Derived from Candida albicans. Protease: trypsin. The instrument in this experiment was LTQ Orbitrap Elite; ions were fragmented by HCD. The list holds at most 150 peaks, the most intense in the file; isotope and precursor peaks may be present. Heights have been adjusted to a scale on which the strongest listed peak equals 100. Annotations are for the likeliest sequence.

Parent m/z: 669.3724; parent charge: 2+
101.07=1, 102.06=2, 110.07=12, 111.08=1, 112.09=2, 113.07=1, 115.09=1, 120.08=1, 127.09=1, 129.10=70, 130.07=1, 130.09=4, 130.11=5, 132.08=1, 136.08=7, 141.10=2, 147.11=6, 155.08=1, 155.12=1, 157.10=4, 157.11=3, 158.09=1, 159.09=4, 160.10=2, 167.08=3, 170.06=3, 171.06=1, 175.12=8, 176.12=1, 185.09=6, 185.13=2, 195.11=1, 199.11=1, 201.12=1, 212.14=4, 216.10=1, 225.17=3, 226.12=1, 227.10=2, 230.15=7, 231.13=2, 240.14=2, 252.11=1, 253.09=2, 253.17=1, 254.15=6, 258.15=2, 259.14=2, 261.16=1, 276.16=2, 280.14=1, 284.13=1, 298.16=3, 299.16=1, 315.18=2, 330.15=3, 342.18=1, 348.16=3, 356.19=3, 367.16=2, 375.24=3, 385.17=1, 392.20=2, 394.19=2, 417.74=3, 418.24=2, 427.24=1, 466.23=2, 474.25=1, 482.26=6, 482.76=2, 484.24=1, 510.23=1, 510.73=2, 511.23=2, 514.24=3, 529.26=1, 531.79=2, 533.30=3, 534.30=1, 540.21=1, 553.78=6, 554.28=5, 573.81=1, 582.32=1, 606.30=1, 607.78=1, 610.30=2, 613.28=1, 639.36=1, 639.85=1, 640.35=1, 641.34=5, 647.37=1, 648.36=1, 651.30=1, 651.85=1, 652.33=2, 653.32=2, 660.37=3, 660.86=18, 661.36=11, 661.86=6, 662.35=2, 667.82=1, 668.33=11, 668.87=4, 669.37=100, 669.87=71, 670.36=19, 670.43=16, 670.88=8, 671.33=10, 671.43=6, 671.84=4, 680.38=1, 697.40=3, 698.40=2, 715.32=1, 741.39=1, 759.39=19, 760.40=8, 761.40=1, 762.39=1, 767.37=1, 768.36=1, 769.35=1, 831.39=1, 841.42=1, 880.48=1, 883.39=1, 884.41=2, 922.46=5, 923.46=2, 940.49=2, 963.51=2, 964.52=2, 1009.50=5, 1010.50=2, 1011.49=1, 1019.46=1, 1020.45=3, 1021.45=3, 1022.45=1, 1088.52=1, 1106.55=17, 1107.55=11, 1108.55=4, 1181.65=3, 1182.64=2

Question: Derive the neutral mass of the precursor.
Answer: Neutral mass = 2 × (m/z − 1.00728) = 1336.730 Da.

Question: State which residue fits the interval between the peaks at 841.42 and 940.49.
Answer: Gap: 99.07 | Match: valine (V) | Residue mass: 99.07

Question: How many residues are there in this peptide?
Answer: Residues: 11.

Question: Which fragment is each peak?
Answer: imm(Q) at 101.07; imm(E) at 102.06; imm(H) at 110.07; imm(H) 13C at 111.08; imm(R-NH3) at 112.09; y1-H2O at 157.11; y1-NH3 at 158.09; y1 at 175.12; y1 13C at 176.12; b2-NH3 at 253.17; y2-NH3 at 259.14; y3 at 375.24; b7 2+ at 417.74; b7 2+ 13C at 418.24; b8 2+ at 482.26; b8 2+ 13C at 482.76; b9 2+ at 531.79; b10 2+ at 582.32; y5 at 641.34; parent-H2O 2+ at 660.37; parent-NH3 2+ at 660.86; parent-NH3 2+ 13C at 661.36; parent-NH3 2+ 13C2 at 661.86; parent 2+ at 669.37; parent 2+ 13C at 669.87; b6-NH3 at 680.38; b6 at 697.40; b6 13C at 698.40; y7 at 841.42; y8 at 940.49; b8 at 963.51; b8 13C at 964.52; y10 at 1181.65

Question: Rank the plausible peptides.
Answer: RLQVAEHEVTR (prob. 99%)
Likely also present: TKPSYPEGTVEK (2+, m/z 668.35): y1 at 147.11; b2 at 230.15; y5 at 533.30; y7 at 759.39; y8 at 922.46; y9 at 1009.50; y10 at 1106.55